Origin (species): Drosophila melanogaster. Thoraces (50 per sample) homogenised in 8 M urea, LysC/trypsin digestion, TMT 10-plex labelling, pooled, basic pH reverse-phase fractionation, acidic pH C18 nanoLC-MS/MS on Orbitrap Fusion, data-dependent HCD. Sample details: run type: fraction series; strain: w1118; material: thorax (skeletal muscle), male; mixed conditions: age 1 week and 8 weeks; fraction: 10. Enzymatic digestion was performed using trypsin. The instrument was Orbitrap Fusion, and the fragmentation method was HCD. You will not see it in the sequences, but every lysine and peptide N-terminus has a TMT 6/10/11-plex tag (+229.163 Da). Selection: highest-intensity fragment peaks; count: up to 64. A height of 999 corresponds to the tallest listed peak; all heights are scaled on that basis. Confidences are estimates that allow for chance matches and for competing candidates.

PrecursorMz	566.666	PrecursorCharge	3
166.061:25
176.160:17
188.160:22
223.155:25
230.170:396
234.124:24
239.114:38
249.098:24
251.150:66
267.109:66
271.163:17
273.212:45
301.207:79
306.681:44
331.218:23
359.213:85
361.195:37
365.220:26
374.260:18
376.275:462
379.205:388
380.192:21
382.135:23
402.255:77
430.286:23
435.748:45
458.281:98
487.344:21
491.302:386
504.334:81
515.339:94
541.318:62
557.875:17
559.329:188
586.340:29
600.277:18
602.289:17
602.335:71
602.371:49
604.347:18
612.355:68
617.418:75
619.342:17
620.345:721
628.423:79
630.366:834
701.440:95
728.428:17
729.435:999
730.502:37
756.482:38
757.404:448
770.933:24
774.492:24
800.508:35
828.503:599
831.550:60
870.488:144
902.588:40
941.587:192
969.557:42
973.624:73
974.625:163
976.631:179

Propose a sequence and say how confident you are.
EVTAVVLHEDK
Confidence in the match: 99%

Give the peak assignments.
y1 +K 376.275
y2 +D 491.302
y3 +E 620.345
y4 +H 757.404
y4++ 379.205
y5 +L 870.488
y5++ 435.748
y6 +V 969.557
b1 +E 359.213
b2 +V 458.281
b3 +T 559.329
b4 +A 630.366
b5 +V 729.435
b6 +V 828.503
b7 +L 941.587
b9++ +HE 604.347
y3-H2O 602.335
b3-H2O 541.318
b4-H2O 612.355
a1 331.218
a2 430.286
a4 602.371
a5 701.440
a6 800.508
int LH-CO 223.155
int HE-CO 239.114
int HE-H2O 249.098
int LH 251.150
int HE 267.109
int LHE 380.192
int HED 382.135
whole tag 230.170

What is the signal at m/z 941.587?
m/z 941.587, ion b7, the first 7 residues (EVTAVVL), charge 1+.